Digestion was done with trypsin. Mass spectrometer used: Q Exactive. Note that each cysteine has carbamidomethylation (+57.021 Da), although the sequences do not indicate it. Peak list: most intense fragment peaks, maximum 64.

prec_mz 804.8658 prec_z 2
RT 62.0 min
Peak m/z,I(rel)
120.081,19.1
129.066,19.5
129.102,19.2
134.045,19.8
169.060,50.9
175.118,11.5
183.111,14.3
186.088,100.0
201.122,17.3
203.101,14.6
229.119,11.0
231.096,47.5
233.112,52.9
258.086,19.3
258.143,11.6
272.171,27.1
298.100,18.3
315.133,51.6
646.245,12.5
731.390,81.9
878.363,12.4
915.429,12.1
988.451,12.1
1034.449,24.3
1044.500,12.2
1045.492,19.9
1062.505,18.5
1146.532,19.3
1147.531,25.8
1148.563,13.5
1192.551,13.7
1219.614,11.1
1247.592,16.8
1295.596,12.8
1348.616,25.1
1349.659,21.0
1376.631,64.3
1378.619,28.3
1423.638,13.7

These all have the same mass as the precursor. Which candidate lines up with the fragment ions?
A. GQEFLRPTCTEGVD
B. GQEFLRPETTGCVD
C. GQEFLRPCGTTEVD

Selected: C, GQEFLRPCGTTEVD. Ion matches (b and y): 10 for A, 10 for B and 14 for C.

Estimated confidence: secure, 99%
Fragment matches:
120.08,F immonium
134.05,y1
169.06,b2-17
186.09,b2
201.12,int(EV-28)
229.12,int(EV)
233.11,y2
298.10,b3-17
315.13,b3
731.39,b6
878.36,y8
988.45,b8
1034.45,y9
1045.49,b9
1146.53,b10
1147.53,y10
1247.59,b11
1376.63,b12
1423.64,y12